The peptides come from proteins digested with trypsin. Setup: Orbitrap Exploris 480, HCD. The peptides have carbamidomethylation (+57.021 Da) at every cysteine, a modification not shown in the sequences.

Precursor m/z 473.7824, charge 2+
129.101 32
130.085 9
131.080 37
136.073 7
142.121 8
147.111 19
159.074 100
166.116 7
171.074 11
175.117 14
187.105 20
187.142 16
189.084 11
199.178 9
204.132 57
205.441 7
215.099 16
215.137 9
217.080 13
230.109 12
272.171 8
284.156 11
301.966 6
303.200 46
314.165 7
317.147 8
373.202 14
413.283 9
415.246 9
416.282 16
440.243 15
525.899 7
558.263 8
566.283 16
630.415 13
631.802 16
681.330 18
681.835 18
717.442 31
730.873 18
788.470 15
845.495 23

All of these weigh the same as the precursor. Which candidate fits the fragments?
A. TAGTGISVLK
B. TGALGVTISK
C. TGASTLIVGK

Candidate C. b and y ions that find a matching peak: 4 for A, 5 for B and 10 for C.

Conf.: very high, 99%
Labelled peaks:
mz,ion
129.10,y1-H2O
130.09,y1-NH3
131.08,a2
147.11,y1
159.07,b2
171.07,int ST-H2O
187.11,y2-NH3
187.14,int TL-CO
189.08,int ST
204.13,y2
215.14,int TL
230.11,b3
303.20,y3
317.15,b4
373.20,int ASTL
416.28,y4
630.42,y6
717.44,y7
788.47,y8
845.50,y9